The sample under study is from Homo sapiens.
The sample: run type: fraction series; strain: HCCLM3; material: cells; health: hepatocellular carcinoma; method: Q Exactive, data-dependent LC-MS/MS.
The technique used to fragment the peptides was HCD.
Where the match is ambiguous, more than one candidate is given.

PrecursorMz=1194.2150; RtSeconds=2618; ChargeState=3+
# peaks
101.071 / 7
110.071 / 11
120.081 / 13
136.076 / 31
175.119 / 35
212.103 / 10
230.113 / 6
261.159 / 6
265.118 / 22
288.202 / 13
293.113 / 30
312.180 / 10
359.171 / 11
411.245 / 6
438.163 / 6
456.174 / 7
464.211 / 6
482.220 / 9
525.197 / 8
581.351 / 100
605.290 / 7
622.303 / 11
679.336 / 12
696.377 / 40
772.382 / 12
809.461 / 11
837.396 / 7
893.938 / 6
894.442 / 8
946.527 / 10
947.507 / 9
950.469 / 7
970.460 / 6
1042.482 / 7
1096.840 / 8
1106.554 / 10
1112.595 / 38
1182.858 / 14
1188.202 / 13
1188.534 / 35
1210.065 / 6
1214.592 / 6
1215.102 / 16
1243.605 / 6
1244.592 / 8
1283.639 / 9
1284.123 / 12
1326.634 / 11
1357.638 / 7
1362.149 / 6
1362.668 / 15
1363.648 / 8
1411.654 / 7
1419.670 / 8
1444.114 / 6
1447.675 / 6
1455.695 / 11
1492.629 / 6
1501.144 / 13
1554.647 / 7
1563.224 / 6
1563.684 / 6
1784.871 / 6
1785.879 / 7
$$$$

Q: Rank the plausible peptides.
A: EYYSEADASHC[Carbamidomethyl]IQQILESVNHC[Carbamidomethyl]HLN[Deamidated]GIVHR (high)

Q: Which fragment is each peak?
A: 581.351: y5; 696.377: y6; 1188.534: precursor-NH3^3; 175.119: y1; 136.076: Imm-Y; 293.113: b2; 265.118: a2; 1215.102: y20^2 M+1; 1188.202: precursor-H2O^3; 772.382: y13^2; 679.336: y11^2; 110.071: Imm-H; 1326.634: y22^2; 622.303: y10^2; 809.461: y7; 1106.554: y9; 312.180: y2; 946.527: y8; 1419.670: y24^2; 1096.840: y28^3; 525.197: b4-H2O; 1785.879: y15; 456.174: b3; 1357.638: y11; 1554.647: b13; 101.071: Imm-Q; 438.163: b3-H2O; 1362.149: y23^2; 1243.605: y10; 1214.592: y20^2; 411.245: y3; 1563.224: y27^2